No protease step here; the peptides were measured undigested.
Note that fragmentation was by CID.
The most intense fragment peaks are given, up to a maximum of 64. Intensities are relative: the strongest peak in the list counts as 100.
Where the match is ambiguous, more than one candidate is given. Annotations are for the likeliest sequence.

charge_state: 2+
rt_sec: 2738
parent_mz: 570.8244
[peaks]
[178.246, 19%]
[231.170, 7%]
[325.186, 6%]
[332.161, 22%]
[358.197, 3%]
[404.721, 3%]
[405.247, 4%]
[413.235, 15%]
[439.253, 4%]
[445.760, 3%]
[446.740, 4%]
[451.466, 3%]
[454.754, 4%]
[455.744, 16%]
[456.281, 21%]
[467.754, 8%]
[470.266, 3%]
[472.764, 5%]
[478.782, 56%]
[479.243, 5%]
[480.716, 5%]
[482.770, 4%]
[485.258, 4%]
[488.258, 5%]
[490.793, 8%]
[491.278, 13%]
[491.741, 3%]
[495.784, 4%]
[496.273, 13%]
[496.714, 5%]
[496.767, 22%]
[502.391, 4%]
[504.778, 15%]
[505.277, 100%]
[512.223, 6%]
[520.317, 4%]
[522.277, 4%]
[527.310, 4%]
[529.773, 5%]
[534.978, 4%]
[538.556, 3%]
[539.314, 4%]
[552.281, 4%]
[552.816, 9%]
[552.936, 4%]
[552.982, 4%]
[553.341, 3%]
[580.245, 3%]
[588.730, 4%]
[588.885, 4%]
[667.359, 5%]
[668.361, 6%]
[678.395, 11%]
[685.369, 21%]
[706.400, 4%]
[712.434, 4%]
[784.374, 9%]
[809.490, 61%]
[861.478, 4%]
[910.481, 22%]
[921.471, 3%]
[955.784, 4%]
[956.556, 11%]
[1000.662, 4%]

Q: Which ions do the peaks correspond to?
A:
ion	m/z
y2 +VL	231.17
y4 +PQ	456.28
y6 +KQ	712.43
y7 +P	809.49
y7(2+)	405.25
y8 +F	956.56
y8(2+)	478.78
y9(2+) +P	527.31
b3 +SPF	332.16
b6 +PKQ	685.37
b8 +PQ	910.48
b8(2+)	455.74
b9(2+) +V	505.28
y4-NH3	439.25
y8-NH3(2+)	470.27
b6-H2O	667.36
b8-H2O(2+)	446.74
b9-H2O(2+)	496.27
b9-NH3(2+)	496.77
internal PQV	325.19
internal PKQPQV	678.40

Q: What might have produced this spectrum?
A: SPFPKQPQVL
Match confidence: high

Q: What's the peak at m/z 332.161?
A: m/z 332.161 is identified as b3, representing the first 3 residues (SPF), charge 1+.

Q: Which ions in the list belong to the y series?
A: y2, y4, y6, y7, y8 and y9.